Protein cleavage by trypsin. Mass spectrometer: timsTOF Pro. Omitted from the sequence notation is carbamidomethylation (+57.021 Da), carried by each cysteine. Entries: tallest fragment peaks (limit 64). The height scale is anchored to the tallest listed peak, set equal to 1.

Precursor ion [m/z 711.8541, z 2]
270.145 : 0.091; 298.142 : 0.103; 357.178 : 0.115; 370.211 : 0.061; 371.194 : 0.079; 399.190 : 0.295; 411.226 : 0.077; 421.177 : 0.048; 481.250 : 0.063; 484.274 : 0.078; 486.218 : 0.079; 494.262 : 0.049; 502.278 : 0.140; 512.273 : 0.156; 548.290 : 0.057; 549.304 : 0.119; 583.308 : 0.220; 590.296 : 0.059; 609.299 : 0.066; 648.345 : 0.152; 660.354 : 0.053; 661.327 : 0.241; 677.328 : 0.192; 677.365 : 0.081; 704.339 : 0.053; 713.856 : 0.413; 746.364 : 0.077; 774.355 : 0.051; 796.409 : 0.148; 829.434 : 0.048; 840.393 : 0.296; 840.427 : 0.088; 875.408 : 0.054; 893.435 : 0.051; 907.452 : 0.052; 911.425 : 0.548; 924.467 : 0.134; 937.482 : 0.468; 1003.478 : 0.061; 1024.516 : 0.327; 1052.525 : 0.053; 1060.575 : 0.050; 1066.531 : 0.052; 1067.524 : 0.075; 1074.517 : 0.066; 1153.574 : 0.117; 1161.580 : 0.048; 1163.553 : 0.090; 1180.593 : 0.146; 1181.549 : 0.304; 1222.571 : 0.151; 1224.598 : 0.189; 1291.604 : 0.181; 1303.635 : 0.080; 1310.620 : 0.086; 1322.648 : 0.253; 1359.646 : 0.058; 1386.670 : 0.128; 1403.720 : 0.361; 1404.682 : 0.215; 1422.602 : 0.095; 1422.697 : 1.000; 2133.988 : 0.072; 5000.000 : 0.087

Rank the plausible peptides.
IQDEPYQGLTMK
Reliability: 0.99

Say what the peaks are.
y5 at 549.30; y6 at 677.37; y7 at 840.43; y8 at 937.48; y9 at 1066.53; y10 at 1181.55; b3 at 357.18; b4 at 486.22; y10-H2O at 1163.55; y11-H2O at 1291.60; prec at 1422.70

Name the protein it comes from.
Large ribosomal subunit protein uL11m (EDS130_LOCUS18637, A0A816DGX2, Adineta ricciae), residues 132 to 143; it is shared, with other genes numbering 3.